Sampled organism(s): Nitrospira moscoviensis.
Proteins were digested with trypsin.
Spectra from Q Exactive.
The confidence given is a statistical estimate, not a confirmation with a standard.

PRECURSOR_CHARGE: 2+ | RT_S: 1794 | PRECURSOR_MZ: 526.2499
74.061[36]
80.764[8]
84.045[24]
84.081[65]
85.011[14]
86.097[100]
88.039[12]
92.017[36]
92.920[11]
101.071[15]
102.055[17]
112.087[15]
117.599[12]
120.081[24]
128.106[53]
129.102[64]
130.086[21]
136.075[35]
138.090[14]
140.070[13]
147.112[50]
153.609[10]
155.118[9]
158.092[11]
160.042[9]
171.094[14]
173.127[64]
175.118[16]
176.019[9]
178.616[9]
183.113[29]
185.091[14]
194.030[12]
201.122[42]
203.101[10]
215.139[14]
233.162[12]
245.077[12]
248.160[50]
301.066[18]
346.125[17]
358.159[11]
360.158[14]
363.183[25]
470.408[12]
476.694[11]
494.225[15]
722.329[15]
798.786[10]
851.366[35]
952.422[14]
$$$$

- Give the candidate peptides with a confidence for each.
  VTEDLMDTK, probability 0.99

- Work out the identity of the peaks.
  74.061: Imm-T, 84.045: Imm-E-H2O, 84.081: Imm-K-NH3, 86.097: Imm-L/I, 88.039: Imm-D, 102.055: Imm-E, 129.102: y1-H2O, 130.086: y1-NH3, 147.112: y1, 173.127: a2, 183.113: b2-H2O, 201.122: b2, 248.160: y2, 346.125: int TED, 358.159: int EDL, 360.158: int DLM, 363.183: y3, 494.225: y4, 722.329: y6, 851.366: y7, 952.422: y8

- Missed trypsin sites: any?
  Missed sites: 0.